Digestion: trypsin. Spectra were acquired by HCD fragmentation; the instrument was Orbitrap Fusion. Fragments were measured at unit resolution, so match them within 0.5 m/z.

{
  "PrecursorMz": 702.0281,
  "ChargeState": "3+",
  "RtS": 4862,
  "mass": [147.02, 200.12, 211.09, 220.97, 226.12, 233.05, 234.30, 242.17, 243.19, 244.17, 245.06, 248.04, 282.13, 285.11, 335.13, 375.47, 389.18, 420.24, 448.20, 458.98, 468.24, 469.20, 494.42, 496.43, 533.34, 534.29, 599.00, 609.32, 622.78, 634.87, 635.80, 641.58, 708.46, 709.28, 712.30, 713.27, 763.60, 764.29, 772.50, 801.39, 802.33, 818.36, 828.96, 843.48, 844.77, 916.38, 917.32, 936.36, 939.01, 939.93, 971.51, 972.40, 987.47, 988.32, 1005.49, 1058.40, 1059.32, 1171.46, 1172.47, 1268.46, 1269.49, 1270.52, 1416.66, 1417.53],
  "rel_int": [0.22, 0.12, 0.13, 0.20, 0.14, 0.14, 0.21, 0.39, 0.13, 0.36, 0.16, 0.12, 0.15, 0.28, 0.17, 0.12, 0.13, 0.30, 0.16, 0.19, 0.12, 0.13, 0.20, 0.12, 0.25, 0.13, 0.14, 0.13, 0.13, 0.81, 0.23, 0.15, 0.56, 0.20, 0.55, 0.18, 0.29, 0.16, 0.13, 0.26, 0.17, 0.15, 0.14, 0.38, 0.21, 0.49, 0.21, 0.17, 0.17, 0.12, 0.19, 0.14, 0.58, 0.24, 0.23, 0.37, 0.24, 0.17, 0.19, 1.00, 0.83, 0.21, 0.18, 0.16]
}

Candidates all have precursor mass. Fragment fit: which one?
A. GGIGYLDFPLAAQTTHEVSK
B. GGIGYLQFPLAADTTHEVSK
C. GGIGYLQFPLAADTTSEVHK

Option B. Matched b and y ions: 11 for A, 19 for B and 17 for C.

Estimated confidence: very strong
Fragment matches: 147.02 y1 +K, 801.39 y7, 916.38 y8 +D, 458.98 y8 2+, 987.47 y9 +A, 494.42 y9 2+, 1058.40 y10 +A, 1171.46 y11 +L, 1268.46 y12 +P, 634.87 y12 2+, 708.46 y13 2+ +F, 772.50 y14 2+ +Q, 828.96 y15 2+ +L, 939.01 y17 2+ +GY, 285.11 b4, 448.20 b5 +Y, 936.36 b18 2+, 818.36 b8-H2O, 200.12 a3, 802.33 y7 iso1, 917.32 y8 iso1, 988.32 y9 iso1, 1059.32 y10 iso1, 1269.49 y12 iso1